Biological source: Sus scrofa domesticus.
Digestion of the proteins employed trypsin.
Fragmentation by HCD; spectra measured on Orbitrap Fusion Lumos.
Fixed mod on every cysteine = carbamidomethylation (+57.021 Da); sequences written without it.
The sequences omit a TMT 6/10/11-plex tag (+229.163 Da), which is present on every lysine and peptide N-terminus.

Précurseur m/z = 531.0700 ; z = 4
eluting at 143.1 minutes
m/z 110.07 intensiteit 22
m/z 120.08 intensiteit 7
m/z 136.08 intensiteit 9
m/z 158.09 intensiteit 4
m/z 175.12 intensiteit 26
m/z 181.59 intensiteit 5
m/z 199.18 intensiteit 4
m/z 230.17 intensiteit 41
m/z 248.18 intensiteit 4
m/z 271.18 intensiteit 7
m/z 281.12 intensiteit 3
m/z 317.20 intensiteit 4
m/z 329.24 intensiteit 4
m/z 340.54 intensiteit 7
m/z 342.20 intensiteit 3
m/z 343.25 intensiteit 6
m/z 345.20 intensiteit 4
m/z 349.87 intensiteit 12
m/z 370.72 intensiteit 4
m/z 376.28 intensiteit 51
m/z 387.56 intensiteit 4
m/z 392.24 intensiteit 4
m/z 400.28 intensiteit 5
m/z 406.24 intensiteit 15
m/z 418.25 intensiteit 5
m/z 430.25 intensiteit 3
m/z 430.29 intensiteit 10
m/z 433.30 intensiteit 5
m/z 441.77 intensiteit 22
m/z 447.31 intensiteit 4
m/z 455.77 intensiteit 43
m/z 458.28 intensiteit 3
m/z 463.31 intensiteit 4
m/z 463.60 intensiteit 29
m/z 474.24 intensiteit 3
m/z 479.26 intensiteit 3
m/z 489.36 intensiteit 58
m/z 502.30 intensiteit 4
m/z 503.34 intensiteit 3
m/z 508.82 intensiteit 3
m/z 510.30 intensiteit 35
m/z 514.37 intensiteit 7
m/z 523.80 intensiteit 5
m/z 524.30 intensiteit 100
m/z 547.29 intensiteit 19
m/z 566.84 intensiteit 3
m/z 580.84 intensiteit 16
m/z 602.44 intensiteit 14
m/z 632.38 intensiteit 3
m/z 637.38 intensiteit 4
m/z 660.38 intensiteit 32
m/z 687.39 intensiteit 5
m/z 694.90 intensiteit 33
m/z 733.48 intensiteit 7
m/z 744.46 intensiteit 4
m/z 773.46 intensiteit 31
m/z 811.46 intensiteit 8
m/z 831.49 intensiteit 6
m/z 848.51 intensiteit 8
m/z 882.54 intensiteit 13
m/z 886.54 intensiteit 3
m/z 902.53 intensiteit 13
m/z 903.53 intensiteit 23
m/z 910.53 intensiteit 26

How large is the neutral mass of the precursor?
By the relation M = (m/z − 1.00728) × 4, M is 2120.251 Da.

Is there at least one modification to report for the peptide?
No, none to report.

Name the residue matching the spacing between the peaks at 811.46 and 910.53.
For a gap of 99.07, the match is valine (V), with residue mass 99.07.

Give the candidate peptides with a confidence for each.
  RQPEAVHLLDMILK, 99%

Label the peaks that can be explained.
524.30 = b7²⁺; 489.36 = y2; 376.28 = y1; 455.77 = b6²⁺; 230.17 = cleaved tag; 694.90 = b10²⁺; 463.60 = b10³⁺; 910.53 = b6; 110.07 = immonium H; 580.84 = b8²⁺; 406.24 = b5²⁺; 602.44 = y3; 882.54 = a6; 349.87 = b7³⁺; 848.51 = y5; 811.46 = b5; 733.48 = y4; 831.49 = y5-NH3; 637.38 = b9²⁺; 370.72 = b4²⁺; 387.56 = b8³⁺; 479.26 = int HLLD; 342.20 = int LLD

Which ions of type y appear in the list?
y1, y2, y3, y4 and y5.

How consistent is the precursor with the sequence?
Theoretical m/z 531.0709; mass error -1.7 ppm.

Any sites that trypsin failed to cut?
Missed sites: 1, after R1.

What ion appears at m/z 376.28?
m/z 376.28 is labelled y1, which refers to the last residue (K), charge 1+.